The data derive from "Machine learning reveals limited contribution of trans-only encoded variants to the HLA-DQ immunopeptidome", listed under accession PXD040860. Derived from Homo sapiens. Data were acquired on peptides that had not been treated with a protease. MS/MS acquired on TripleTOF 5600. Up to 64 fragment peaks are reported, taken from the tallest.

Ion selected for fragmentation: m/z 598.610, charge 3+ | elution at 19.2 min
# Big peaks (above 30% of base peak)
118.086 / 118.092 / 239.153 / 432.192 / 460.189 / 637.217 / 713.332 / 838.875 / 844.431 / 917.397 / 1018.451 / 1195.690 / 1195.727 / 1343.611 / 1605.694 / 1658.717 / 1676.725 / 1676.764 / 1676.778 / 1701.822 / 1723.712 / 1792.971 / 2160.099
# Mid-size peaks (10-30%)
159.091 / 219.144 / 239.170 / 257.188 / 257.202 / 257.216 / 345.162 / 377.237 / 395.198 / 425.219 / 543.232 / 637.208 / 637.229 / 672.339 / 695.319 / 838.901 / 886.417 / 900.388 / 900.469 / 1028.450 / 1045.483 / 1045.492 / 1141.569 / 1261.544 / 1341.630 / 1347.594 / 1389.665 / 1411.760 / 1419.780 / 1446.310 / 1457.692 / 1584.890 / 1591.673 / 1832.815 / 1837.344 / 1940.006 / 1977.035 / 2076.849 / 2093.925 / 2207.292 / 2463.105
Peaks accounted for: y1 at 118.086 | b9 at 917.397 | b12 at 1261.544 | b13 at 1389.665 | b13++ at 695.319 | b16 at 1676.725 | b16++ at 838.875 | b16-H2O at 1658.717
Best hit: DPADATRCSICQKTGEV
Probability correct: 0.90
Competing matches: none
Modified residues: none | Calculated monoisotopic mass: 1792.8084 Da | Share of listed intensity explained: 19% | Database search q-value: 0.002 | Protein's organism: Homo sapiens | Precursor neutral mass: 1792.808 Da | Residues whose order the peaks leave open: D1-S9, I10-Q12, T14-E16